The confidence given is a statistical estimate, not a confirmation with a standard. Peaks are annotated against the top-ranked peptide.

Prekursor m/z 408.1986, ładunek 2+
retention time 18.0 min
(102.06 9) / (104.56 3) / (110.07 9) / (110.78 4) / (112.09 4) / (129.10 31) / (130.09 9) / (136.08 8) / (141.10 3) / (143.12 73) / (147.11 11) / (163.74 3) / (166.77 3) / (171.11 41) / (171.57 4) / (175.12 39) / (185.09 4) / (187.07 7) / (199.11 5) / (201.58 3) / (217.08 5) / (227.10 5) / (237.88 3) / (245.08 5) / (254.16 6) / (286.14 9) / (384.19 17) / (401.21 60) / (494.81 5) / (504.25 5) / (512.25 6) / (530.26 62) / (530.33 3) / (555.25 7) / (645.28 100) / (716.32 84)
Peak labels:
102.06	Imm-E
112.09	Imm-R-NH3
143.12	a2+
171.11	b2+
175.12	y1+
187.07	internal AD
199.11	internal EP-CO
217.08	internal DE-CO
227.10	internal EP
245.08	internal DE
286.14	b3+
384.19	y3-NH3+
401.21	y3+
512.25	y4-H2O+
530.26	y4+
645.28	y5+
716.32	y6+
Sequence: VADEPER (99%)
PTMs: none | Intensity explained: 81% | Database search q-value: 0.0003 | Species: Homo sapiens | Observed mass: 814.383 Da | Order taken from the database: P5-E6

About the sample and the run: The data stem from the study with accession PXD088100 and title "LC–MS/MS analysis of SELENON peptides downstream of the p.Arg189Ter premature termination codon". The sample was sourced from Homo sapiens. Conditions of this sample: strain: HEK293; material: cultured cells; genotype: expressing SELENON R189* nonsense variant (FLAG-tagged); treatment: sodium selenite; dose: 1 µM; extract: whole-cell lysate, gel-separated. Digestion: trypsin. These are HCD spectra acquired on Q Exactive.